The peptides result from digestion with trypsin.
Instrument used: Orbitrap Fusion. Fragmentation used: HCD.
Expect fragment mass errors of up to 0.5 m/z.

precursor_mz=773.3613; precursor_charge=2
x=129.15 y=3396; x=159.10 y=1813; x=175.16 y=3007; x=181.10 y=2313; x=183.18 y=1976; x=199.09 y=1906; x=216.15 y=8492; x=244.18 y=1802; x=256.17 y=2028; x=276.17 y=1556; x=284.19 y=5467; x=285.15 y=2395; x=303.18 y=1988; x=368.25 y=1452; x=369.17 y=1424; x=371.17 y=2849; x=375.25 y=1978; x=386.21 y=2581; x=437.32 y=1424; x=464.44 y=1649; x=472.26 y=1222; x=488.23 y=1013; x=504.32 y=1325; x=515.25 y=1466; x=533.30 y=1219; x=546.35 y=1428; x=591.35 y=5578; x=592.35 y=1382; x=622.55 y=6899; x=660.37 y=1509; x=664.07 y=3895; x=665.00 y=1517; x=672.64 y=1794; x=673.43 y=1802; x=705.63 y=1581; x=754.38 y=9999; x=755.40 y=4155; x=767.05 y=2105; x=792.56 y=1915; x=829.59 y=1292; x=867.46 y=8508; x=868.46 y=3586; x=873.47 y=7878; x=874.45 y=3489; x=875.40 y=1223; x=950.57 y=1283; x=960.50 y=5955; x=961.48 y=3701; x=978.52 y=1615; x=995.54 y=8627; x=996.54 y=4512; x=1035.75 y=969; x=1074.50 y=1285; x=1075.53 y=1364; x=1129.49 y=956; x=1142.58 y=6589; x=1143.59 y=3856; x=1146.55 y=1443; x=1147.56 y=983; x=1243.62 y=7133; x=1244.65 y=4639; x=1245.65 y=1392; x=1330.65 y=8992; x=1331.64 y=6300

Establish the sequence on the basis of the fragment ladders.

Precursor at m/z 773.3613 and 2+, hence neutral mass 1544.708 Da.

Reading the y ions from the C-terminus, with water plus a proton (19.018) as the start:
y1 175.16: +156.14 = R
y3 375.25: +200.09 = a gap, perhaps A + E, or C + P, or L/I + S, or T + V
y4 504.32: +129.07 = E
y5 591.35: +87.03 = S
y6 754.38: +163.03 = Y
y7 867.46: +113.08 = L/I
y8 995.54: +128.08 = K/Q
y9 1142.58: +147.04 = F
y10 1243.62: +101.04 = T
y11 1330.65: +87.03 = S
MH+ exceeds the last y ion by 215.07, corresponding to a gap, perhaps K/Q + S, or N + T

The b ladder begins at 1.007 (a proton) and is read from the N-terminus:
b2 216.15: +215.14 = a gap, perhaps K/Q + S, or N + T
b3 303.18: +87.03 = S
b? 792.56: +489.38 = a gap (residues unknown)

So far the sequence reads [215.14 Da]STF(K/Q)LYSE[200.09 Da]R, with masses in place of the unread parts. L stands for leucine or isoleucine, which have the same mass.

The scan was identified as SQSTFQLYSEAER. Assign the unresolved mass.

215.14: SQ, 215.091 by calculation
200.09: AE, 200.080 by calculation
Total: 1544.711 Da calculated, 1544.708 Da from the precursor.

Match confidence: 99%
Peak labels: {"y(1)": 175.16, "y(3)": 375.25, "y(4)": 504.32, "y(5)": 591.35, "y(6)": 754.38, "y(7)": 867.46, "y(8)": 995.54, "y(9)": 1142.58, "y(10)": 1243.62, "y(10)++": 622.55, "y(11)": 1330.65, "b(2)": 216.15, "b(3)": 303.18, "b(7)": 792.56, "y(8)-NH3": 978.52, "b(2)-NH3": 199.09, "b(4)-H2O": 386.21, "b(5)-H2O": 533.30, "y(5) iso1": 592.35, "y(6) iso1": 755.40, "y(7) iso1": 868.46, "y(8) iso1": 996.54, "y(9) iso1": 1143.59, "y(10) iso1": 1244.65, "y(11) iso1": 1331.64}